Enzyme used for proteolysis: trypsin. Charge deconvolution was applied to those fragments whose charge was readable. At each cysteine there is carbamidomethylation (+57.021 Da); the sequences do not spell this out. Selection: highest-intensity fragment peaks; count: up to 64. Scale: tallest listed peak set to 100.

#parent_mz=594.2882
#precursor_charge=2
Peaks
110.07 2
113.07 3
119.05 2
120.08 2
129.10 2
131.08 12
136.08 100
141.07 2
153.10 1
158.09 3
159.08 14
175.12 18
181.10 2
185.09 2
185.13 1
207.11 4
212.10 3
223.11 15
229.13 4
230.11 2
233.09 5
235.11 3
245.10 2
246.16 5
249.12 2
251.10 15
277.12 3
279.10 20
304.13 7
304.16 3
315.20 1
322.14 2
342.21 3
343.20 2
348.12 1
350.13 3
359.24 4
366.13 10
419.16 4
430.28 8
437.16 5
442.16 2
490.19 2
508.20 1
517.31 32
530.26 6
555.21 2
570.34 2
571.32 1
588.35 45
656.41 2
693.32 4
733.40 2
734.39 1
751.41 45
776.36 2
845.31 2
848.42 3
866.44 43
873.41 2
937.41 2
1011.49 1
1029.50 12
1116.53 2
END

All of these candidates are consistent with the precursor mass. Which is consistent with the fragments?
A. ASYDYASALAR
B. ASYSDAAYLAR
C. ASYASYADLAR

Candidate A.

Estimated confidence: very high
Peak identities: 131.08 a2 | 136.08 immonium Y | 141.07 b2-H2O | 158.09 y1-NH3 | 159.08 b2 | 175.12 y1 | 185.13 int(AL) | 207.11 int(YA-CO) | 212.10 int(ASA-H2O) | 223.11 int(SY-CO) | 229.13 y2-NH3 | 230.11 int(ASA) | 233.09 int(SY-H2O) | 235.11 int(YA) | 246.16 y2 | 251.10 int(SY) | 279.10 int(YD) | 304.13 b3-H2O | 322.14 b3 | 342.21 y3-NH3 | 343.20 int(ASAL) | 348.12 int(SYD-H2O) | 350.13 int(DYA) | 359.24 y3 | 366.13 int(SYD) | 419.16 b4-H2O | 430.28 y4 | 437.16 b4 | 442.16 int(YDY) | 517.31 y5 | 570.34 y6-H2O | 571.32 y6-NH3 | 588.35 y6 | 733.40 y7-H2O | 734.39 y7-NH3 | 751.41 y7 | 848.42 y8-H2O | 866.44 y8 | 1011.49 y9-H2O | 1029.50 y9 | 1116.53 y10